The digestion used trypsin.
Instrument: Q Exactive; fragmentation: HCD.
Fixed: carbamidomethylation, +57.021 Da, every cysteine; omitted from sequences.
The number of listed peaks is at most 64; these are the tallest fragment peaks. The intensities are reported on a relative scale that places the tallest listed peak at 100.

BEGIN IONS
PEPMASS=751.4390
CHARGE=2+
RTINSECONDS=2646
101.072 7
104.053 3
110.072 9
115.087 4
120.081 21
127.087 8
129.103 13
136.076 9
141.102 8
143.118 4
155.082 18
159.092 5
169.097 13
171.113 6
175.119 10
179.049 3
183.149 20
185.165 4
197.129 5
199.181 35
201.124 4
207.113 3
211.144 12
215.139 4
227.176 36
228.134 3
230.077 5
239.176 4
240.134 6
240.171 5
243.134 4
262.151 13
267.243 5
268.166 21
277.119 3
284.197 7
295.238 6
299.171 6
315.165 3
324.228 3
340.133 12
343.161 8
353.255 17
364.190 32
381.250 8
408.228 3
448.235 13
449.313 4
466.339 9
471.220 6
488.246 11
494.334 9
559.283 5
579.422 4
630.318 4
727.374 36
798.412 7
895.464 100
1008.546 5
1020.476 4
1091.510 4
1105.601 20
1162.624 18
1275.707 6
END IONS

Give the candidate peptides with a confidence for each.
LLLGPLPAPAAPESR (0.99)

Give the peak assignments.
127.087 [internal-GP-CO]; 141.102 [internal-PA-CO]; 143.118 [internal-LG-CO]; 155.082 [internal-GP]; 169.097 [internal-PA]; 171.113 [internal-LG]; 175.119 [y1]; 183.149 [internal-PL-CO]; 199.181 [a2]; 211.144 [internal-PL]; 227.176 [b2]; 240.134 [internal-APA]; 262.151 [y2]; 268.166 [internal-LGP]; 284.197 [internal-LLG]; 364.190 [y7++]; 381.250 [internal-LLGP]; 448.235 [y9++]; 466.339 [a5]; 471.220 [y4-NH3]; 488.246 [y4]; 494.334 [b5]; 559.283 [y5]; 630.318 [y6]; 727.374 [y7]; 798.412 [y8]; 895.464 [y9]; 1008.546 [y10]; 1105.601 [y11]; 1162.624 [y12]; 1275.707 [y13]

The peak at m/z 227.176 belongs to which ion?
What appears at m/z 227.176 is b2, namely the first 2 residues (LL), charge 1+.

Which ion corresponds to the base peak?
m/z 895.464 is y9: the last 9 residues (PAPAAPESR), charge 1+.

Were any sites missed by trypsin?
None were missed.

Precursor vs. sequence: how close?
The calculated m/z is 751.4405, so the error is -2.0 ppm.